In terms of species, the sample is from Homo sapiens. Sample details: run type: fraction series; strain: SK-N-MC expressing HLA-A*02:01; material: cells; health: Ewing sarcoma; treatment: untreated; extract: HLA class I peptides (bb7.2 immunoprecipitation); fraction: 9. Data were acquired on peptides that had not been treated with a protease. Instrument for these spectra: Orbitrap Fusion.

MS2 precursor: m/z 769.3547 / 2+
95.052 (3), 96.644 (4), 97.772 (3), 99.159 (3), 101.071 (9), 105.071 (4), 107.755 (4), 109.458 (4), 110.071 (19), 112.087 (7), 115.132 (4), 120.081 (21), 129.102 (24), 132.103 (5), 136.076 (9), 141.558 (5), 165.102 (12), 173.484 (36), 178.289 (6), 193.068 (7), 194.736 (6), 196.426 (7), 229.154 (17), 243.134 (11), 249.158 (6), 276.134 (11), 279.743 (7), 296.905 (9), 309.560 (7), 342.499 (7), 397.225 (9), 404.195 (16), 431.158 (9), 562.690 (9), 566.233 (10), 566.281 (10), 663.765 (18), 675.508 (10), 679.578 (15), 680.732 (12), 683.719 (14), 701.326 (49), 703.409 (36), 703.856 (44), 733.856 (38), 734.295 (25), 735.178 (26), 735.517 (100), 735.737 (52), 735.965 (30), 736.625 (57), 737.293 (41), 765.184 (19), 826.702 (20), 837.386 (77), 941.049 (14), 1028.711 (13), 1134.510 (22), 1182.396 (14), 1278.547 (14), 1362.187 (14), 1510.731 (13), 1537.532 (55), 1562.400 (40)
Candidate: FQQPEAPM(ox)EGFQL (prob. 90%)
Modifications: oxidation on M8
Matched intensity: 19%
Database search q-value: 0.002
Protein match: Importin subunit alpha-7 (KPNA6, O60684)
Residues: 524-536
Taxon: Homo sapiens
Residues whose order the peaks leave open: F1-Q2, P4-A6, P7-F11
Matched peaks:
95.052 3 unknown
96.644 4 unknown
97.772 3 unknown
99.159 3 unknown
101.071 9 immonium Q
105.071 4 unknown
107.755 4 unknown
109.458 4 unknown
110.071 19 unknown
112.087 7 unknown
115.132 4 unknown
120.081 21 immonium F
129.102 24 unknown
132.103 5 y1
136.076 9 unknown
141.558 5 unknown
165.102 12 unknown
173.484 36 unknown
178.289 6 unknown
193.068 7 unknown
194.736 6 unknown
196.426 7 unknown
229.154 17 unknown
243.134 11 y2-NH3
249.158 6 unknown
276.134 11 b2
279.743 7 unknown
296.905 9 unknown
309.560 7 unknown
342.499 7 unknown
397.225 9 unknown
404.195 16 b3
431.158 9 unknown
562.690 9 unknown
566.233 10 unknown
566.281 10 unknown
663.765 18 unknown
675.508 10 unknown
679.578 15 unknown
680.732 12 unknown
683.719 14 unknown
701.326 49 b6
703.409 36 unknown
703.856 44 unknown
733.856 38 unknown
734.295 25 unknown
735.178 26 unknown
735.517 100 unknown
735.737 52 unknown
735.965 30 unknown
736.625 57 unknown
737.293 41 unknown
765.184 19 unknown
826.702 20 unknown
837.386 77 y7
941.049 14 unknown
1028.711 13 unknown
1134.510 22 y10
1182.396 14 unknown
1278.547 14 b11
1362.187 14 unknown
1510.731 13 unknown
1537.532 55 unknown
1562.400 40 unknown